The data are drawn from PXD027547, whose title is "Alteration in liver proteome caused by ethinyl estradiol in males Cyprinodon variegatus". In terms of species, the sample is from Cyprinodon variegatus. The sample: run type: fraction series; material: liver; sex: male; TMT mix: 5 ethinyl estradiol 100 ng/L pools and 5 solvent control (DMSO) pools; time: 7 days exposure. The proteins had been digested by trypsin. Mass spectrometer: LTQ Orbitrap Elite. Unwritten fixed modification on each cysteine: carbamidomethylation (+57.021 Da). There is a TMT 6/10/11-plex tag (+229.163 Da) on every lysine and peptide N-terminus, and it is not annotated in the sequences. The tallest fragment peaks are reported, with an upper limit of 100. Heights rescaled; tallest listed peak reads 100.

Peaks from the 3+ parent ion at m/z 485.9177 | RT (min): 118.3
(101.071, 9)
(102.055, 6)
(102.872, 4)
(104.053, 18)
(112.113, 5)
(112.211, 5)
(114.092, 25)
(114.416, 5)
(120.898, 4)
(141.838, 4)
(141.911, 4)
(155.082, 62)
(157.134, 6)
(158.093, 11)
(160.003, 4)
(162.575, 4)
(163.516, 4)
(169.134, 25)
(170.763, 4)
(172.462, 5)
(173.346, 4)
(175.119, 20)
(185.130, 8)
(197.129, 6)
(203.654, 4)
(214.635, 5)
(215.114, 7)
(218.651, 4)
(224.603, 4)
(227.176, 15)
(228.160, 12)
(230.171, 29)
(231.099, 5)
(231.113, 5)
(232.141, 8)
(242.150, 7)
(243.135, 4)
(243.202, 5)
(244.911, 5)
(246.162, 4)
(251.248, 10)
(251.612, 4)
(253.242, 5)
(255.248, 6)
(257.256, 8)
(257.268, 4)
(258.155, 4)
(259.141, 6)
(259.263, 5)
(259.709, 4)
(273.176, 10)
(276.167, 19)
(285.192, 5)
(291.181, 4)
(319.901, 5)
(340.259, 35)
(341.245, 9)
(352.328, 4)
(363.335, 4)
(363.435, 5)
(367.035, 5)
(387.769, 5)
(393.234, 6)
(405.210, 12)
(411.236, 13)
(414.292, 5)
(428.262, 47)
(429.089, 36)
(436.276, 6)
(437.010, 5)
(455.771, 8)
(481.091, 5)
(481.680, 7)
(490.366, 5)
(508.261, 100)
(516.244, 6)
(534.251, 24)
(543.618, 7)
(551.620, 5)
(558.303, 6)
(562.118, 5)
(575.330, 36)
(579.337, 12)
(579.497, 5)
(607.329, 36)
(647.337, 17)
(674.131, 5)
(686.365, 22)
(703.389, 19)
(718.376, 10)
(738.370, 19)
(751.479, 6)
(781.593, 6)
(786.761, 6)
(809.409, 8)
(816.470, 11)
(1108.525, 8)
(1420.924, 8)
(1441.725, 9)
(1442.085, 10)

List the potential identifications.
YDVMALEETR, 99%

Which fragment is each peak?
imm(E) 102.055, imm(M) 104.053, y1-NH3 158.093, y1 175.119, whole tag 230.171, y2-H2O 258.155, y2-NH3 259.141, y2 276.167, b1 393.234, y3 405.210, b2 508.261, y4-H2O 516.244, y4 534.251, a3 579.337, b3 607.329, y5 647.337, y6 718.376, b4 738.370, b5 809.409

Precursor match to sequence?
The error is +2.4 ppm, given a calculated m/z of 485.9165.